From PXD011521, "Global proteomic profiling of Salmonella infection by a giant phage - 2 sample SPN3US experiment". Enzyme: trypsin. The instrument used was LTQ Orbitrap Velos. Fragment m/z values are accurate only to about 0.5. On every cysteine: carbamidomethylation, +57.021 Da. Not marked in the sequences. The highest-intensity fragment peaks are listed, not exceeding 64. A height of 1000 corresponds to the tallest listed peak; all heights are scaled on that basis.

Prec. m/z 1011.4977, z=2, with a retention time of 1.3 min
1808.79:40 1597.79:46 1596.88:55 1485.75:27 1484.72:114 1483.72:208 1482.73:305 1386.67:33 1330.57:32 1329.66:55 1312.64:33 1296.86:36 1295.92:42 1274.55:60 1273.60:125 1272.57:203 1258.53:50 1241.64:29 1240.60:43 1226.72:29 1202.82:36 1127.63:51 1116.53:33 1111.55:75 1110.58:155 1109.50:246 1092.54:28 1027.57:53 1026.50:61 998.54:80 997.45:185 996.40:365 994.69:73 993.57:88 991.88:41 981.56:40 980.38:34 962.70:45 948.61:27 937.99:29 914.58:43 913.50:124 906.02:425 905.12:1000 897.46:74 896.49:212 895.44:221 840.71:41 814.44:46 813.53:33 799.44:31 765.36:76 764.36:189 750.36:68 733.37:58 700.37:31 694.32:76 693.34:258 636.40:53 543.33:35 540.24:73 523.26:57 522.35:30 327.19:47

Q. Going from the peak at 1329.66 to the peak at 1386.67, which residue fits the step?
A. The separation is 57.01, consistent with glycine (G) at residue mass 57.02.

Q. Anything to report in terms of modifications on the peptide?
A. None to report.

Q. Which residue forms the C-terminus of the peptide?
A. K = lysine.

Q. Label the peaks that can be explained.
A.
| m/z | ion |
|---|---|
| 523.26 | b5-17 |
| 540.24 | b5 |
| 636.40 | y5 |
| 693.34 | y6 |
| 694.32 | y6 iso1 |
| 733.37 | b7-17 |
| 750.36 | b7 |
| 764.36 | y7 |
| 765.36 | y7 iso1 |
| 895.44 | y8 or b8-18 |
| 905.12 | y16^2+ |
| 913.50 | b8 |
| 914.58 | b8 iso1 |
| 996.40 | y9 |
| 997.45 | y9 iso1 |
| 1026.50 | b9 |
| 1092.54 | y10-17 |
| 1109.50 | y10 |
| 1110.58 | y10 iso1 |
| 1127.63 | b10 |
| 1240.60 | b11-18 |
| 1258.53 | b11 |
| 1272.57 | y11 |
| 1273.60 | y11 iso1 |
| 1312.64 | b12-17 |
| 1329.66 | b12 |
| 1330.57 | b12 iso1 |
| 1386.67 | b13 |
| 1482.73 | y13 |
| 1483.72 | y13 iso1 |
| 1596.88 | y14 |
| 1597.79 | y14 iso1 |
| 1808.79 | y16 |

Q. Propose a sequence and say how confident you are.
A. VNPDNPIYLTMAGNEVFK
Estimated confidence: high

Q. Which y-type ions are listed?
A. y5, y6, y7, y9, y10, y11, y13, y14 and y16.

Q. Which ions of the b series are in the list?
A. b5, b7, b8, b9, b10, b11, b12 and b13.

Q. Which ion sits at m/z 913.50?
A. The signal at m/z 913.50 corresponds to b8, namely the first 8 residues (VNPDNPIY), charge 1+.